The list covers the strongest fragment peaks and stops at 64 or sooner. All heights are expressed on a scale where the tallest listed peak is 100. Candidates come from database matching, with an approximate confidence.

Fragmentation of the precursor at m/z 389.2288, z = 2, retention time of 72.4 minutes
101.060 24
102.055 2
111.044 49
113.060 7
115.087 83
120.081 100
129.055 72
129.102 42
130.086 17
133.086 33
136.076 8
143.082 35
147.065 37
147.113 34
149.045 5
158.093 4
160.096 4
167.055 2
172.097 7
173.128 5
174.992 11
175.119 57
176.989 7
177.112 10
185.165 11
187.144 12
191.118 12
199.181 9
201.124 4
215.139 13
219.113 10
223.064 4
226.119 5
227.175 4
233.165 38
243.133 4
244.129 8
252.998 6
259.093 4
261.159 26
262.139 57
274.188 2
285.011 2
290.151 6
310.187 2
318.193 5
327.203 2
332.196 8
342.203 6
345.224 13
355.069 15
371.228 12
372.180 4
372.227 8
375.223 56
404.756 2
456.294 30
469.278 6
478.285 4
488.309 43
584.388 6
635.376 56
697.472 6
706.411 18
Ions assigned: 147.11 (y1), 262.14 (y2), 375.22 (y3), 488.31 (y4), 635.38 (y5), 318.19 (y5^2), 706.41 (y6), 143.08 (b2), 290.15 (b3), 129.10 (y1-18), 130.09 (y1-17), 244.13 (y2-18), 115.09 (a2), 191.12 (AF-28 internal), 199.18 (LL-28 internal), 219.11 (AF internal), 227.18 (LL internal), 233.17 (FL-28 internal), 261.16 (FL internal), 332.20 (AFL internal), 342.20 (LLD internal), 120.08 (Imm-F)
Proposed peptide: AAFLLDK, probability 0.99
Modified residues: none
Error: -0.2 ppm
Intensity explained: 56%
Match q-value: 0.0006
Residues the ladder does not order: none

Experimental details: Digestion was done with trypsin. Precursors were fragmented using HCD; instrument: Q Exactive HF.